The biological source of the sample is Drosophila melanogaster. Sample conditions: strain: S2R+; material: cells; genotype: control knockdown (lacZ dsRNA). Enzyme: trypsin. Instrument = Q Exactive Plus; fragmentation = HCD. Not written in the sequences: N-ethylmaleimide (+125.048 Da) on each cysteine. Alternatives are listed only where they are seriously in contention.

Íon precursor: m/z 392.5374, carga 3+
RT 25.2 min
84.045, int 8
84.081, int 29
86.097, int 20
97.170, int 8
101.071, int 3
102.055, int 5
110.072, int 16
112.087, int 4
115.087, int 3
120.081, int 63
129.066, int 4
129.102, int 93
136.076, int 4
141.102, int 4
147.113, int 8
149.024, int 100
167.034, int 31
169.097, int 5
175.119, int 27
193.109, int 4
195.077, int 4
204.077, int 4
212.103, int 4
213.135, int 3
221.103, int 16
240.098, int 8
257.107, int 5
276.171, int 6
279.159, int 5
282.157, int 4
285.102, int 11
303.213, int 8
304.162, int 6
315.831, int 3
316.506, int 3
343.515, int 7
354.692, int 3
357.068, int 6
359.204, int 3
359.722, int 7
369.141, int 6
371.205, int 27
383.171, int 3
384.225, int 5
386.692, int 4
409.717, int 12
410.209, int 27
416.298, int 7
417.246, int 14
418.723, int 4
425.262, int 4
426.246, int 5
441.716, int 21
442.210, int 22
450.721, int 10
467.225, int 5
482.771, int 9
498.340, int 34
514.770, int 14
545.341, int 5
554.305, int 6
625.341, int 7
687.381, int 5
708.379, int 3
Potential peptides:
#1 FKQM[+15.9949]AHLER	near certain, 99%
PTMs: oxidation on M4; Monoisotopic mass: 1174.5917 Da; Matched intensity: 41%; Backbone bonds with an ion: 8 of 8; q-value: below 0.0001; Precursor neutral mass: 1174.590 Da
Peak labels:
- y1+, 175.119
- y2+, 304.162
- y3+, 417.246
- y4+, 554.305
- y5+, 625.341
- y6++, 386.692
- y7++, 450.721
- y8++, 514.770
- y8+++, 343.515
- b2+, 276.171
- y6-CH4SO+, 708.379
- y6-CH4SO++, 354.692
- y7-CH4SO++, 418.723
- y7-H2O++, 441.716
- y7-NH3++, 442.210
- y8-CH4SO++, 482.771
- precursor-CH4SO+++, 371.205
- Imm-E-H2O, 84.045
- Imm-K-NH3, 84.081
- Imm-L/I, 86.097
- Imm-Q, 101.071
- Imm-E, 102.055
- Imm-H, 110.072
- Imm-R-NH3, 112.087
- Imm-F, 120.081